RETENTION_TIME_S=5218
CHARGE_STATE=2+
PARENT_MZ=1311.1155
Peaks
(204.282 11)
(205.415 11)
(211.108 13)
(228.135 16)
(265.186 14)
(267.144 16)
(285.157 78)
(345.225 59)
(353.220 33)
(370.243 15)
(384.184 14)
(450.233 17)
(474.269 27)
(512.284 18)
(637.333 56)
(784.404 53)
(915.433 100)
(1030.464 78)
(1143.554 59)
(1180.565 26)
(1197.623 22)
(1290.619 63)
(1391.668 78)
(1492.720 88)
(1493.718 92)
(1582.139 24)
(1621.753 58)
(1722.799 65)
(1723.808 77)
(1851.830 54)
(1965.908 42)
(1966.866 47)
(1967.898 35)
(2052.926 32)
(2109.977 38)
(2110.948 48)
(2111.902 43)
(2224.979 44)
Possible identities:
1. LNGLNGSNETETTFIDMFYEGLR | firm, 99%
Mods: none
Monoisotopic mass: 2620.2115 Da
Matched intensity: 76%
Bond coverage: 18 of 22
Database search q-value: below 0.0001
Order not shown by the fragments: L1-N2, L4-N5, G21-R23
Annotation: 915.433 y7, 1493.718 y12 iso1, 1492.720 y12, 285.157 b3, 1030.464 y8, 1391.668 y11, 1723.808 y14 iso1, 1722.799 y14, 1290.619 y10, 345.225 y3, 1143.554 y9, 1621.753 y13, 637.333 y5, 1851.830 y15, 784.404 y6, 1965.908 y16, 1967.898 b18-NH3, 2052.926 y17, 474.269 y4, 512.284 b5, 228.135 b2, 267.144 b3-H2O, 211.108 b2-NH3

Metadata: For digestion, trypsin was used. These are HCD spectra.